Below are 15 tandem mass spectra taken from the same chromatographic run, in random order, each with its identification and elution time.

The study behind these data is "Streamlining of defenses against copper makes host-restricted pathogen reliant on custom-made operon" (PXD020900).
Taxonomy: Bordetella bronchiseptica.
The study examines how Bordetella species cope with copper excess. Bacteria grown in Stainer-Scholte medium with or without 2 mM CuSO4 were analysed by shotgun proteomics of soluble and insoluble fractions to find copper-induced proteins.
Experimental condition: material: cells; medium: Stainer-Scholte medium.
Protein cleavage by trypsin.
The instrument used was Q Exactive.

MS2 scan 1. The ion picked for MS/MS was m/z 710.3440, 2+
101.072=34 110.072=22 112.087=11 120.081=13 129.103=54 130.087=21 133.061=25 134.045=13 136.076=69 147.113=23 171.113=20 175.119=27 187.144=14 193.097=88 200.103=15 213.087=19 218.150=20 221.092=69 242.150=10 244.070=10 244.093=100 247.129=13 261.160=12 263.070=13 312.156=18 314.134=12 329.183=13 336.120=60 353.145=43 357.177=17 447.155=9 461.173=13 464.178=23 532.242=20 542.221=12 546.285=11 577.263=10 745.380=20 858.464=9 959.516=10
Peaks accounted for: y1 = 147.113, y2 = 218.150, y5 = 546.285, y7 = 745.380, y8 = 858.464, y9 = 959.516, b3 = 314.134, b4 = 461.173, y1-H2O = 129.103, y1-NH3 = 130.087, y3-H2O = 329.183, a2 = 171.113, immonium Q = 101.072
Candidate peptides: {"TPDM[+15.9949]TLAQAQEAK": "99%"}
Retention time: 72.1 min

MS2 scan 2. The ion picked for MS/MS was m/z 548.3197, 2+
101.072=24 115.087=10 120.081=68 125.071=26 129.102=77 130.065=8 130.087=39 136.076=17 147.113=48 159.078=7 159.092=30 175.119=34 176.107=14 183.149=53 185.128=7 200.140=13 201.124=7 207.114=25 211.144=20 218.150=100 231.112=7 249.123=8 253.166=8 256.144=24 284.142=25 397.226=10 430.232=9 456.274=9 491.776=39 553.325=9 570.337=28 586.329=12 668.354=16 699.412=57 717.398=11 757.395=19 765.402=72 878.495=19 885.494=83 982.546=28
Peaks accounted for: y1 = 147.113, y2 = 218.150, y4 = 430.232, y5 = 586.329, y6 = 699.412, y7 = 885.494, y8 = 982.546, y8²⁺ = 491.776, b2 = 211.144, b3 = 397.226, b7 = 878.495, y1-H2O = 129.102, y1-NH3 = 130.087, y2-H2O = 200.140, y2-NH3 = 201.124, a2 = 183.149, internal PW-CO = 256.144, internal PW = 284.142, internal WLR = 456.274, internal PWLR = 553.325, internal PWLRPD = 765.402, immonium W = 159.092
Candidate peptides: {"LPWLRPDAK": "99%"}
Retention time: 107.2 min

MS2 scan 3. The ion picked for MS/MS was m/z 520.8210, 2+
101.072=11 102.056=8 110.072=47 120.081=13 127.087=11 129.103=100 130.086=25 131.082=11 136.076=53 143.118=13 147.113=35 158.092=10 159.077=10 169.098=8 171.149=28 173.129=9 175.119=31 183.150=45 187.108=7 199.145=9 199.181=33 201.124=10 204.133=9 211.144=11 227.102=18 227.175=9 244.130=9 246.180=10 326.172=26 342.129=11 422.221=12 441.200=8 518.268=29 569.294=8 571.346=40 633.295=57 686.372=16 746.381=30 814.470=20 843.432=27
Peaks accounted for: y1 = 147.113, y2 = 246.180, y5 = 571.346, y6 = 686.372, y7 = 814.470, b2 = 227.175, y1-H2O = 129.103, y1-NH3 = 130.086, a2 = 199.181, internal PEV = 326.172, internal DPE = 342.129, internal DPEV = 441.200, immonium E = 102.056
Candidate peptides: {"ILKDPEVVK": "99%"}
Retention time: 60.3 min

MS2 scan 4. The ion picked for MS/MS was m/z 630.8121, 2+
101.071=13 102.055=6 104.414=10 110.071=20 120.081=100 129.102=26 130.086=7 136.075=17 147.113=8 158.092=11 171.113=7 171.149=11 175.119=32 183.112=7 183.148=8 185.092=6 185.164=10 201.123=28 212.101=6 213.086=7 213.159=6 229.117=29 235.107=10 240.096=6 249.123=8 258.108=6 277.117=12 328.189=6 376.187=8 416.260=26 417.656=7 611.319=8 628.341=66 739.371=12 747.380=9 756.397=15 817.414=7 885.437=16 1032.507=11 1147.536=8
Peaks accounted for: y1 = 175.119, y3 = 416.260, y5 = 628.341, y6 = 756.397, y7 = 885.437, y8 = 1032.507, y9 = 1147.536, b2 = 229.117, b3 = 376.187, y1-NH3 = 158.092, y5-NH3 = 611.319, y6-NH3 = 739.371, a2 = 201.123, internal PD-CO = 185.092, internal PD = 213.086, internal EQ-H2O = 240.096, internal FE-CO = 249.123, internal EQ = 258.108, internal FE = 277.117, immonium Q = 101.071, immonium E = 102.055, immonium F = 120.081
Candidate peptides: {"LDFEQPDLQR": "99%"}
Retention time: 136.7 min

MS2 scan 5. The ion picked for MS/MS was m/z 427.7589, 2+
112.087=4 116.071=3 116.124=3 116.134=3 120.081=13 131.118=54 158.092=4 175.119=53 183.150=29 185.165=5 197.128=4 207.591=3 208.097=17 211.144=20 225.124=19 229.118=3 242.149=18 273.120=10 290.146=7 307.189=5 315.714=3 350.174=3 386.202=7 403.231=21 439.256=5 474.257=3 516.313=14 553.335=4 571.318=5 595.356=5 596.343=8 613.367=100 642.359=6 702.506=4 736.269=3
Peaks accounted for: y1 = 175.119, y2 = 290.146, y3 = 403.231, y4 = 516.313, y5 = 613.367, y5²⁺ = 307.189, b2 = 242.149, y1-NH3 = 158.092, y2-NH3 = 273.120, y3-NH3 = 386.202, y5-H2O = 595.356, y5-NH3 = 596.343, b2-NH3 = 225.124, internal PI-CO = 183.150, internal PI = 211.144, internal ID = 229.118, internal PIID = 439.256, immonium R-NH3 = 112.087
Candidate peptides: {"LQPIIDR": "99%"}
Retention time: 84.9 min

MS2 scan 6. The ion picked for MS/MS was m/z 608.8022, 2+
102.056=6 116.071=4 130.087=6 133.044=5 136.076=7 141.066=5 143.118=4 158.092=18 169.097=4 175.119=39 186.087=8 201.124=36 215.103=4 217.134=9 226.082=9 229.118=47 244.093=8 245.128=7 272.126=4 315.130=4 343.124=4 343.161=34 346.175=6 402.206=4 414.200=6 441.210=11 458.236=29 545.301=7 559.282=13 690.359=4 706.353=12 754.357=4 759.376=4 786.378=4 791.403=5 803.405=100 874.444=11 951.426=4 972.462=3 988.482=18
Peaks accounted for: y1 = 175.119, y4 = 458.236, y5 = 559.282, y6 = 706.353, y7 = 803.405, y7²⁺ = 402.206, y8 = 874.444, y9 = 988.482, b2 = 229.118, b3 = 343.161, b4 = 414.200, b7 = 759.376, y1-NH3 = 158.092, y4-NH3 = 441.210, y7-NH3 = 786.378, a2 = 201.124, internal AP = 169.097, internal NA = 186.087, internal PF-CO = 217.134, internal EN-H2O = 226.082, internal EN = 244.093, internal PF = 245.128, internal ENA = 315.130, internal PFT = 346.175, immonium E = 102.056
Candidate peptides: {"VENAPFTPADR": "99%"}
Retention time: 88.3 min

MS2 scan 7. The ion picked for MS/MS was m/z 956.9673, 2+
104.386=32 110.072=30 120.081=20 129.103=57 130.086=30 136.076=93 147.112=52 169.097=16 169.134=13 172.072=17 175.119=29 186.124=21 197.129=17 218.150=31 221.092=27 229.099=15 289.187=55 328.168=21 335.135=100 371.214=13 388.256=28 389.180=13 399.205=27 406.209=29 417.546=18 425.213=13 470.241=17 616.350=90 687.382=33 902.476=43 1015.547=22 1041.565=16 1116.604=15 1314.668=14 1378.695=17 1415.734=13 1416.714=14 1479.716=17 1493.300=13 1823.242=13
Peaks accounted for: y1 = 147.112, y2 = 218.150, y3 = 289.187, y4 = 388.256, y6 = 616.350, y7 = 687.382, y9 = 902.476, y10 = 1015.547, y11 = 1116.604, y14 = 1479.716, b2 = 221.092, b3 = 335.135, y1-H2O = 129.103, y1-NH3 = 130.086, y13-CH4SO = 1314.668, internal AP = 169.097, internal GN = 172.072, internal PM = 229.099, internal PMV = 328.168, internal APMV = 399.205, internal PMVAA = 470.241, immonium Y = 136.076
Candidate peptides: {"YGNVTDM[+15.9949]TLSQAPMVAAK": "90%"}
Retention time: 146.8 min

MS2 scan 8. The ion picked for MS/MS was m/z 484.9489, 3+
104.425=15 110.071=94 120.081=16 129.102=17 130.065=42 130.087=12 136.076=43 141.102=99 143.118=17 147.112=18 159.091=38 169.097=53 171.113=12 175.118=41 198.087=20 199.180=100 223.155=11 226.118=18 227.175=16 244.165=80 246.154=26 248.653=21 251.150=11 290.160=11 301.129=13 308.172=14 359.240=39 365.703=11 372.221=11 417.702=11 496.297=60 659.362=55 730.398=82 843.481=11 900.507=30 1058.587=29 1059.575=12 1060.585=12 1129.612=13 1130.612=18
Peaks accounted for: y1 = 175.118, y2 = 246.154, y3 = 359.240, y4 = 496.297, y4²⁺ = 248.653, y5 = 659.362, y6 = 730.398, y6²⁺ = 365.703, y7 = 843.481, y8 = 900.507, y11 = 1129.612, b2 = 227.175, a2 = 199.180, internal PA-CO = 141.102, internal GL-CO = 143.118, internal PA = 169.097, internal GL = 171.113, internal HI-CO = 223.155, internal PAG = 226.118, internal HI = 251.150, internal YH = 301.129, immonium H = 110.071, immonium Y = 136.076, y11 iso1 = 1130.612
Candidate peptides: {"LIPAGTGLAYHIAR": "99%"}
Retention time: 131.6 min

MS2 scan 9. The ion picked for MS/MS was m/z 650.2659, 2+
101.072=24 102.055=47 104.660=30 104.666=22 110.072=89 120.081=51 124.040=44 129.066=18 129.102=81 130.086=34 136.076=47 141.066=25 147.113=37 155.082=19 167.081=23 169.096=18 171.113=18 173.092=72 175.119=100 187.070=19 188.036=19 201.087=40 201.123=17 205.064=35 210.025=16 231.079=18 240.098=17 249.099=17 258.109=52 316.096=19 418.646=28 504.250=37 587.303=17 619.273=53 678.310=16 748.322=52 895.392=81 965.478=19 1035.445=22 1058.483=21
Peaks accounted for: y1 = 175.119, y4 = 504.250, y5 = 619.273, y6 = 748.322, y7 = 895.392, b2 = 201.087, b3 = 258.109, y9-CH4SO = 1035.445, b3-H2O = 240.098, a2 = 173.092, immonium E = 102.055, immonium F = 120.081
Candidate peptides: {"AEGM[+15.9949]FEDNNTR": "99%"}
Retention time: 55.7 min

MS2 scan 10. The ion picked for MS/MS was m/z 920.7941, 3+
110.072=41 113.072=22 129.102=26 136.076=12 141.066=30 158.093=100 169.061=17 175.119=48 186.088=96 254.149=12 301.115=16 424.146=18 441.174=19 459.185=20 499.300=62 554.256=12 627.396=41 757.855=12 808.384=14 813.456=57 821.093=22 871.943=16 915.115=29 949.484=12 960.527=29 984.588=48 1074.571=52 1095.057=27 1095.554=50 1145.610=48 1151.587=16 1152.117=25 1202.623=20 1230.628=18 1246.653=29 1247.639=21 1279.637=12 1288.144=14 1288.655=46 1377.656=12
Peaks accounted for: y1 = 175.119, y4 = 499.300, y5 = 627.396, y7 = 813.456, y8 = 960.527, y9 = 1074.571, y10 = 1145.610, y11 = 1246.653, y17²⁺ = 949.484, y19²⁺ = 1095.057, y20²⁺ = 1151.587, y22²⁺ = 1230.628, y23²⁺ = 1288.144, b2 = 186.088, b3 = 301.115, b5 = 459.185, b13 = 1377.656, b14²⁺ = 757.855, b15²⁺ = 808.384, y23-NH3²⁺ = 1279.637, b2-NH3 = 169.061, b5-H2O = 441.174, b6-H2O = 554.256, a2 = 158.093, precursor-NH3³⁺ = 915.115, immonium H = 110.072, immonium Y = 136.076, y19²⁺ iso1 = 1095.554
Candidate peptides: {"NADGTIYQRPFGGHTANFGEKPVQR": "99%"}
Retention time: 102.1 min

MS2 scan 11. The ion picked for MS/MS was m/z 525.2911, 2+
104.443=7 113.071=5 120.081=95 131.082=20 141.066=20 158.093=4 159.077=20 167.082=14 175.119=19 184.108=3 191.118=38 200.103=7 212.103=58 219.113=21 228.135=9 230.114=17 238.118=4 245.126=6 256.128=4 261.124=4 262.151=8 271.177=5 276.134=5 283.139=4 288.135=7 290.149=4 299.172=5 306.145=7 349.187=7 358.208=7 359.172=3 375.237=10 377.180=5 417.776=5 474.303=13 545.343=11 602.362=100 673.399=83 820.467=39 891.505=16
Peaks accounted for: y1 = 175.119, y2 = 262.151, y3 = 375.237, y4 = 474.303, y5 = 545.343, y6 = 602.362, y7 = 673.399, y8 = 820.467, y9 = 891.505, b2 = 159.077, b3 = 230.114, b4 = 377.180, y1-NH3 = 158.093, y2-NH3 = 245.126, y3-NH3 = 358.208, b2-H2O = 141.066, b3-H2O = 212.103, b4-H2O = 359.172, a2 = 131.082, a4 = 349.187, internal AF-CO = 191.118, internal AGA = 200.103, internal AF = 219.113, internal GAV = 228.135, internal FAG = 276.134, internal SAF-H2O = 288.135, internal AFA = 290.149, internal AGAV = 299.172, internal SAF = 306.145, immonium F = 120.081
Candidate peptides: {"ASAFAGAVLSR": "99%"}
Retention time: 112.4 min

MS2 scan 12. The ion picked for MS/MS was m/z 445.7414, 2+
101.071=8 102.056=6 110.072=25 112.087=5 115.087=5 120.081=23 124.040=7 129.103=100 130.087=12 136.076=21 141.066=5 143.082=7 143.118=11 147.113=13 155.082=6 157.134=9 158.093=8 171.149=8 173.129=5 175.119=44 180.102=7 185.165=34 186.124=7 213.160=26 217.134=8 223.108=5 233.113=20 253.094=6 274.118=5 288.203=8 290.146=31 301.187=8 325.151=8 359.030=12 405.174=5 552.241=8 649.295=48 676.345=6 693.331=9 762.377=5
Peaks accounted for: y1 = 175.119, y2 = 290.146, y3 = 405.174, y4 = 552.241, y5 = 649.295, y5²⁺ = 325.151, y6 = 762.377, y1-NH3 = 158.093, immonium R-NH3 = 112.087, immonium F = 120.081
Candidate peptides: {"KLPFDDR": "99%"}
Retention time: 68.7 min

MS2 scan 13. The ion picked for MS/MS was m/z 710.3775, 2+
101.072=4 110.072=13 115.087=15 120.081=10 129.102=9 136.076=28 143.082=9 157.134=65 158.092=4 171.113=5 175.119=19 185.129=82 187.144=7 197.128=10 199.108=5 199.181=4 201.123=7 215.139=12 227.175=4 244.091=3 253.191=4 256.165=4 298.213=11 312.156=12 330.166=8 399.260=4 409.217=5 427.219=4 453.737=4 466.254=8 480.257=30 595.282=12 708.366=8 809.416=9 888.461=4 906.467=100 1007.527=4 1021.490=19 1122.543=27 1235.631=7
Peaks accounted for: y1 = 175.119, y3 = 409.217, y4 = 480.257, y5 = 595.282, y6 = 708.366, y7 = 809.416, y8 = 906.467, y8²⁺ = 453.737, y9 = 1021.490, y10 = 1122.543, y11 = 1235.631, b2 = 185.129, b3 = 298.213, b4 = 399.260, y1-NH3 = 158.092, y8-H2O = 888.461, a2 = 157.134, internal AA-CO = 115.087, internal AA = 143.082, internal PT-CO = 171.113, internal LT-CO = 187.144, internal LT-H2O = 197.128, internal PT = 199.108, internal LL-CO = 199.181, internal LT = 215.139, internal LL = 227.175, internal LTD-H2O = 312.156, internal LTD = 330.166, internal LTDP = 427.219, immonium Y = 136.076
Candidate peptides: {"ALLTDPTLDAAYR": "99%"}
Retention time: 166.4 min

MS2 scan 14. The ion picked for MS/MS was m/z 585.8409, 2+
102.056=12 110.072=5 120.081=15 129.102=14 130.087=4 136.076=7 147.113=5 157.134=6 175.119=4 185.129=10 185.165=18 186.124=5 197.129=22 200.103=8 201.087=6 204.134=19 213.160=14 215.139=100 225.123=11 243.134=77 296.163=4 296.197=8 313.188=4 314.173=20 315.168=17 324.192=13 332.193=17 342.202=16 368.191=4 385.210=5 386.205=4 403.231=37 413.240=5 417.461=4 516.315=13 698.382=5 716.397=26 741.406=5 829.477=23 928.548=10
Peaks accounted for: y1 = 147.113, y2 = 204.134, y3 = 332.193, y4 = 403.231, y5 = 516.315, y7 = 716.397, y8 = 829.477, y9 = 928.548, b2 = 243.134, b3 = 342.202, y1-H2O = 129.102, y1-NH3 = 130.087, y2-H2O = 186.124, y3-NH3 = 315.168, y4-NH3 = 386.205, y7-H2O = 698.382, b2-H2O = 225.123, b3-H2O = 324.192, a1 = 102.056, a2 = 215.139, internal AI-CO = 157.134, internal AI = 185.129, internal LV-CO = 185.165, internal AQ = 200.103, internal EA = 201.087, internal LV = 213.160, internal LEA-H2O = 296.163, internal IAQ = 313.188, internal LEA = 314.173, internal EAIA = 385.210, internal VLEA = 413.240
Candidate peptides: {"ELVLEAIAQGK": "99%"}
Retention time: 166.2 min

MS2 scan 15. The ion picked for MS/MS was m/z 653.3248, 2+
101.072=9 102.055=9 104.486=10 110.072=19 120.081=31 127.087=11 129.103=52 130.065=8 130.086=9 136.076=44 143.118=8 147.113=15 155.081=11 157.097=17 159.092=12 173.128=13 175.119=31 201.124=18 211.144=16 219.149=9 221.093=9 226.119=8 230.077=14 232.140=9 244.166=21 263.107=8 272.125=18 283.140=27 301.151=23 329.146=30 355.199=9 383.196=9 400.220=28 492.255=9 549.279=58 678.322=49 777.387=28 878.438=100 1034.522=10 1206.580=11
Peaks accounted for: y1 = 175.119, y2 = 232.140, y4 = 492.255, y5 = 549.279, y6 = 678.322, y7 = 777.387, y8 = 878.438, y10 = 1034.522, y12 = 1206.580, b2 = 157.097, b3 = 272.125, b4 = 329.146, a2 = 129.103, a4 = 301.151, internal GP-CO = 127.087, internal GP = 155.081, internal VT-CO = 173.128, internal VT = 201.124, internal YG = 221.093, internal GDG = 230.077, internal VEGP = 383.196, immonium E = 102.055, immonium Y = 136.076
Candidate peptides: {"VGDGVTVEGPYGR": "99%"}
Retention time: 101.7 min